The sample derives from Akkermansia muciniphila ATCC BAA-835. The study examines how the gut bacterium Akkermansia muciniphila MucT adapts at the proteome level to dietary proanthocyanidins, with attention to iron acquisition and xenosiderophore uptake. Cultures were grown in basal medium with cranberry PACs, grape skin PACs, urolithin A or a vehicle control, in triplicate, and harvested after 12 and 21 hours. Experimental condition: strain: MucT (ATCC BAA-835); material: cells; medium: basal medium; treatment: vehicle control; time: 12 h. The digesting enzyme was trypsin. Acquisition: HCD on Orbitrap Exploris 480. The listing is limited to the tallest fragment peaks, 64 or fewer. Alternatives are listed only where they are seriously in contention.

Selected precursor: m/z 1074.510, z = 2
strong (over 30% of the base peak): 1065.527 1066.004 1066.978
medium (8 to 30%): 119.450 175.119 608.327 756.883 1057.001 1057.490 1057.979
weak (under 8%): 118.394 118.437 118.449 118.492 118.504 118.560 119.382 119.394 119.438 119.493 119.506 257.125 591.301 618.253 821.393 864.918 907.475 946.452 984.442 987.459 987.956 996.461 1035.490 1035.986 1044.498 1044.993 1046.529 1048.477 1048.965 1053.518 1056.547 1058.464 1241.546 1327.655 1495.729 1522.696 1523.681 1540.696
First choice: QQYSEGKYQEALDNYRR - 0.99
Modified residues: none | Chemical formula: C92H138N28O32 | Monoisotopic mass: 2147.0032 Da | Share of listed intensity explained: 50% | Cleavages seen: 8 of 16 | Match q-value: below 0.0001 | Source protein: Type II and III secretion system protein (Amuc_1638, B2UM14) | Order not shown by the fragments: S4-E5, G6-K7, Q9-E10, A11-D13, N14-R16
Fragment ions: 175.119: y1, 257.125: b2, 591.301: y4-NH3, 608.327: y4, 618.253: b5-H2O, 756.883: y12(2+), 864.918: y14(2+), 907.475: y7, 946.452: y15(2+), 984.442: b8, 987.459: b16(2+), 987.956: b16(2+) iso1, 1066.004: precursor-NH3(2+), 1241.546: b10, 1327.655: y10, 1495.729: y12-NH3, 1522.696: b13-H2O, 1523.681: b13-NH3, 1540.696: b13